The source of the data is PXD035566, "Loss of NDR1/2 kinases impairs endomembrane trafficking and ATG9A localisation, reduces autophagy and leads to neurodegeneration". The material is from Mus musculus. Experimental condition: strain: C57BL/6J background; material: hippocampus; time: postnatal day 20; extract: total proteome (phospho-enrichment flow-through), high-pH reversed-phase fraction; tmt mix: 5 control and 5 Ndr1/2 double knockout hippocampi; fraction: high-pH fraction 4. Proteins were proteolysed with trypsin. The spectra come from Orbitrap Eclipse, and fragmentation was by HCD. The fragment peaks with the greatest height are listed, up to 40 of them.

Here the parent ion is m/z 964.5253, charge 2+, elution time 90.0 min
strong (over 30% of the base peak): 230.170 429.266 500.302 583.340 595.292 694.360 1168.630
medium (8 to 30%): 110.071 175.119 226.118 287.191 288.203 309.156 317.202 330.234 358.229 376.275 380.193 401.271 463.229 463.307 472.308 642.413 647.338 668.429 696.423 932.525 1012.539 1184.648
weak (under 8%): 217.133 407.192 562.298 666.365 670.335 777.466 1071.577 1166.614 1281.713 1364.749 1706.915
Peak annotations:
175.12	y1
288.20	y2
1071.58	y10
1168.63	y11
1281.71	y12
287.19	b1
358.23	b2
429.27	b3
500.30	b4
647.34	b5
1364.75	y13-CH4SO
583.34	b5-CH4SO
696.42	b6-CH4SO
330.23	a2
401.27	a3
472.31	a4
932.53	precursor-CH4SO++
380.19	PGPQ internal
230.17	whole tag
Top hit: [+229.1629]-GAAAM[+15.9949]IPGPQTVATEIR (confidence 99%)
Chemical formula: C80[13C]4H143N22[15N]O26S | Calculated mass: 1927.0400 Da | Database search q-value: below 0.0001 | Protein match: Band 4.1-like protein 1 (Epb41l1, Q9Z2H5) | Residues: 763-779 | Species: Mus musculus | Residues whose order the peaks leave open: G8-E15
Likely interfering peptide: [+229.1629]-SYDVPPPPM[+15.9949]EPDHPFYSNISK[+229.1629], charge 3, m/z 964.48; its peaks: y1 376.28, y2 463.31, b3 595.29, b4 694.36, y5 777.47, y8 1184.65